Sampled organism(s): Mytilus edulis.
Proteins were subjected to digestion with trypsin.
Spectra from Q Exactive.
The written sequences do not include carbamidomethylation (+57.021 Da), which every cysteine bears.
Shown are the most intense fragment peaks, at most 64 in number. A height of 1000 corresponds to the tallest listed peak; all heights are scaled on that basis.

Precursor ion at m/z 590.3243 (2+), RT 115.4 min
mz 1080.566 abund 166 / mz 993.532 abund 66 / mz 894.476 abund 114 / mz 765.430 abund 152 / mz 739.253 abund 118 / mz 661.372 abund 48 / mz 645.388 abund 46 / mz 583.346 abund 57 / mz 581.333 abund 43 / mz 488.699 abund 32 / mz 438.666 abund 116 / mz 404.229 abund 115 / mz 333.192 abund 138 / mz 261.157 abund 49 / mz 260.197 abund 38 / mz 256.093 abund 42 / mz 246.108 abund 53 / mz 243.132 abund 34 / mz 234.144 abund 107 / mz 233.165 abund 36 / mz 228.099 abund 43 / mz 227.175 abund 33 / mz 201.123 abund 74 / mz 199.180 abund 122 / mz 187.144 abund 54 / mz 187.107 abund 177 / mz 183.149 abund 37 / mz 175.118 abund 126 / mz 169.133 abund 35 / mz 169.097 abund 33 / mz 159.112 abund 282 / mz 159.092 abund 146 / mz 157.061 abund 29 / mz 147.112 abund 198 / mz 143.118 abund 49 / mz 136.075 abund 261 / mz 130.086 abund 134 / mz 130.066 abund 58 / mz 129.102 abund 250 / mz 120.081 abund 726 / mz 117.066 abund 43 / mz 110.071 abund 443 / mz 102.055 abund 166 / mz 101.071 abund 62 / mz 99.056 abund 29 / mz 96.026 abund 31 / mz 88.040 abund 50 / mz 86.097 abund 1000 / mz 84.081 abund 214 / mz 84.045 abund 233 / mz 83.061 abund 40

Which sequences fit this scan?
VSVETFLAWK (confident)

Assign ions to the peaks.
84.045: immonium E-H2O, 84.081: immonium K-NH3, 86.097: immonium L/I, 102.055: immonium E, 120.081: immonium F, 129.102: y1-H2O, 130.086: y1-NH3, 147.112: y1, 159.092: immonium W, 159.112: a2, 169.097: b2-H2O, 187.107: b2, 233.165: internal-FL-CO, 261.157: internal-FL, 333.192: y2, 404.229: y3, 765.430: y6, 894.476: y7, 993.532: y8, 1080.566: y9

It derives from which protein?
RWD domain-containing protein 1 (MEDL_59189, A0A8S3UTQ5), residues 148 to 157 (shared; other genes: 1).

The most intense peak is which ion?
The peak at m/z 86.097 is assigned to immonium L/I, which represents the immonium ion of leucine or isoleucine.

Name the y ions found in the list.
y1, y2, y3, y6, y7, y8 and y9.